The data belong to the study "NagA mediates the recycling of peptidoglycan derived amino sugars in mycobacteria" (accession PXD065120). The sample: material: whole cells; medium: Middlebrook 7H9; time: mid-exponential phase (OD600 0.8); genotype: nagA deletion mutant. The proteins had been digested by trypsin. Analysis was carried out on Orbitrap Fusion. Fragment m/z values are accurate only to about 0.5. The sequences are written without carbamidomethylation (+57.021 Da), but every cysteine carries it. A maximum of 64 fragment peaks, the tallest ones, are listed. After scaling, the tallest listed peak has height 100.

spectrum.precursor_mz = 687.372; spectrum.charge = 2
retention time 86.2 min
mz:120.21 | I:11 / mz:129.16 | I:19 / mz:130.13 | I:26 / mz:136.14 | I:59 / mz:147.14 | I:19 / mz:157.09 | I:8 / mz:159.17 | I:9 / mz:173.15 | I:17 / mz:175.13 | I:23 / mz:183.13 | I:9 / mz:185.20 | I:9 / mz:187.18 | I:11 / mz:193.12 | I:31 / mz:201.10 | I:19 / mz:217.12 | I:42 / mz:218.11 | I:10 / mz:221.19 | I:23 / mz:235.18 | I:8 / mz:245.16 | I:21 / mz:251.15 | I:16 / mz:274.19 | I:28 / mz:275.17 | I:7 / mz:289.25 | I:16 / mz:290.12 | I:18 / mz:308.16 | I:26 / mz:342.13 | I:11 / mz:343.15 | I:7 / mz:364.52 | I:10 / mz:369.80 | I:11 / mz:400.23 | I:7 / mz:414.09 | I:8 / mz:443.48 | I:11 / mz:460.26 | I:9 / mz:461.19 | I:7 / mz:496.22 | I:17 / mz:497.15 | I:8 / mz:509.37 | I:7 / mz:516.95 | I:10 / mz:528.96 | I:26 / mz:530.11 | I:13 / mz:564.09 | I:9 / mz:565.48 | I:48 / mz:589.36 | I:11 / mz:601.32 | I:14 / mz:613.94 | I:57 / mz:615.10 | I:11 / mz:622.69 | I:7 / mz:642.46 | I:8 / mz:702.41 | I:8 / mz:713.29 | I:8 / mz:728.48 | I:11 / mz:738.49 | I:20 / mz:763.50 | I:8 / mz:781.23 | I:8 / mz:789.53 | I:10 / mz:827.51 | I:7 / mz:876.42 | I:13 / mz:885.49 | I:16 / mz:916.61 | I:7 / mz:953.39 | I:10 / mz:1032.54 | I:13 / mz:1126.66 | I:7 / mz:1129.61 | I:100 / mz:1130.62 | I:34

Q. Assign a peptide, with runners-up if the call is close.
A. FPPFFHALLER
Estimated confidence: confident

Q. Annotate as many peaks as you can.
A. 157.09 is y1-H2O | 175.13 is y1 | 217.12 is a2 | 245.16 is b2 | 342.13 is b3 | 369.80 is y6++ | 400.23 is y3-NH3 | 443.48 is y7++ | 516.95 is y8++ | 565.48 is y9++ | 601.32 is y5 | 613.94 is y10++ | 738.49 is y6 | 885.49 is y7 | 1032.54 is y8 | 1129.61 is y9 | 1130.62 is y9 iso1